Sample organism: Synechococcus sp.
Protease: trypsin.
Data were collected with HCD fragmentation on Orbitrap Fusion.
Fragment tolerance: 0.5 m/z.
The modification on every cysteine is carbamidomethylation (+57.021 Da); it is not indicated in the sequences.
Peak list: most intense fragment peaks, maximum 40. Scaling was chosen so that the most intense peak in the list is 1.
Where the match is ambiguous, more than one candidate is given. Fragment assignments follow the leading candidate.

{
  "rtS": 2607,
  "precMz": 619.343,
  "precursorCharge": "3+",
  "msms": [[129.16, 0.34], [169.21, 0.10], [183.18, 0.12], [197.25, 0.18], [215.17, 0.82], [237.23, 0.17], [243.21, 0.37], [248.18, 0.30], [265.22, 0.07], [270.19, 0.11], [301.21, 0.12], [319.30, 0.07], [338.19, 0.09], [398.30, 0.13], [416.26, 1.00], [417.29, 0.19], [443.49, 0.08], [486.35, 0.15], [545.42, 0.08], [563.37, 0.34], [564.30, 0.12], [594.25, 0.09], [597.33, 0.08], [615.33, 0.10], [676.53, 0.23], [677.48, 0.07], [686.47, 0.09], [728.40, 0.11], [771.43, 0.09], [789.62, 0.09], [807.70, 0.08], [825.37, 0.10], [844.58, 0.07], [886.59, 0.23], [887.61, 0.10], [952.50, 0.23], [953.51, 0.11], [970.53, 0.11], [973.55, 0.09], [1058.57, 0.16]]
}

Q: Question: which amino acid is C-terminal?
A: It is lysine (K).

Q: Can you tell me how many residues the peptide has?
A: Peptide length = 17 residues.

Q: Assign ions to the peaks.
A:
  248.18 y2 +TK
  319.30 y3 +A
  416.26 y4 +P
  563.37 y5 +F
  676.53 y6 +L
  789.62 y7 +L
  886.59 y8 +P
  1058.57 y10 +GD
  594.25 y11^2 +K
  686.47 y13^2 +GQ
  807.70 y15^2 +LE
  243.21 b2 +EI
  970.53 b9
  129.16 y1-H2O
  301.21 y3-H2O
  398.30 y4-H2O
  545.42 y5-H2O
  771.43 y7-H2O
  338.19 b3-H2O
  952.50 b9-H2O
  215.17 a2
  417.29 y4+i
  564.30 y5+i
  887.61 y8+i
  953.51 b9-H2O+i

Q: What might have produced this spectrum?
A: EILEGQKGDPLLFPATK
Reliability: 0.99

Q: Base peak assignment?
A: Assignment for m/z 416.26: y4, i.e. the last 4 residues (PATK), charge 1+.

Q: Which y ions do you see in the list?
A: y2, y3, y4, y5, y6, y7, y8, y10, y11, y13 and y15.

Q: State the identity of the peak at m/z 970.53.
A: The peak at m/z 970.53 is the ion b9, which here means the first 9 residues (EILEGQKGD), charge 1+.

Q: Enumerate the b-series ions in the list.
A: b2 and b9.